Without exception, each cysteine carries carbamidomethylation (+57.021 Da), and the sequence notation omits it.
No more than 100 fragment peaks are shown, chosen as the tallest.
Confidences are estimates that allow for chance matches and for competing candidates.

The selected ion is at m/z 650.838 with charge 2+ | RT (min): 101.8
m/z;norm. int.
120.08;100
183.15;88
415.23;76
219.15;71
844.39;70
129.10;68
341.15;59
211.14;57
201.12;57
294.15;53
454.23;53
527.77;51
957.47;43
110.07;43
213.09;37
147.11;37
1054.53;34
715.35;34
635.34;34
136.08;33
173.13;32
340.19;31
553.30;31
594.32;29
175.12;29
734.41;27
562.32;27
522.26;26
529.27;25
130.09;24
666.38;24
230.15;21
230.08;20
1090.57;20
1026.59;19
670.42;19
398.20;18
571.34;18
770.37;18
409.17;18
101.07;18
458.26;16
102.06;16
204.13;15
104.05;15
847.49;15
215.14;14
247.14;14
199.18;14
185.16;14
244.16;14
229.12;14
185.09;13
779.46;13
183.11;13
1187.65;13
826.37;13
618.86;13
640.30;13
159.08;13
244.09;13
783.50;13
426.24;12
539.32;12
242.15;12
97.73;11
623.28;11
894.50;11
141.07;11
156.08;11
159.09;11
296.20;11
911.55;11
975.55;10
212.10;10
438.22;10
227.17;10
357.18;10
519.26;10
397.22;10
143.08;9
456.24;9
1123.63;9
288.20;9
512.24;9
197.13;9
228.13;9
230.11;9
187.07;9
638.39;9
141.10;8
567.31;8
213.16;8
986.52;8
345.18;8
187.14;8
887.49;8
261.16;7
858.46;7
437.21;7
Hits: {"FVPLEWNPNGK": 0.99}
Theoretical neutral mass: 1299.6612 Da
Cleavages seen: 8 of 10
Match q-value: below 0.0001
Precursor neutral mass: 1299.661 Da
Residues the ladder does not order: F1-V2, P8-N9
Labelled peaks: y1 147.11 | y2 204.13 | y4 415.23 | y5 529.27 | y6 715.35 | y7 844.39 | y8 957.47 | y9 1054.53 | y9^2 527.77 | b2 247.14 | y1-H2O 129.10 | y1-NH3 130.09 | y4-H2O 397.22 | y4-NH3 398.20 | y5-NH3 512.24 | y7-H2O 826.37 | y9-NH3^2 519.26 | a2 219.15 | int. PLE 340.19 | int. PLEWN 640.30 | immonium E 102.06 | immonium F 120.08 | immonium W 159.09
Further peaks fit a co-eluting peptide: IPDQLVILDM[Oxidation]K, 2+, precursor 650.86. Ions: b2 211.14 | y2 294.15 | y3 409.17 | b4 454.23 | y4 522.26 | b5 567.31 | y5 635.34 | b6 666.38 | y6 734.41 | b7 779.46 | y7 847.49 | y8 975.55

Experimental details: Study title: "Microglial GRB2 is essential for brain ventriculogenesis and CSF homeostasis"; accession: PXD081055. The biological material was derived from Mus musculus. Whole brain lysed in RIPA, reduced, alkylated, chloroform/methanol precipitated, LysC/trypsin digested, C18 desalted; nanoLC (nanoACQUITY C18, 180 min gradient) on Q Exactive Plus, data-dependent top-20 HCD, label-free quantification. Recorded for this sample: material: whole brain; genotype: wild type (Grb2 fl/fl control). Protein cleavage by trypsin. Mass spectrometer Q Exactive Plus, fragmentation HCD.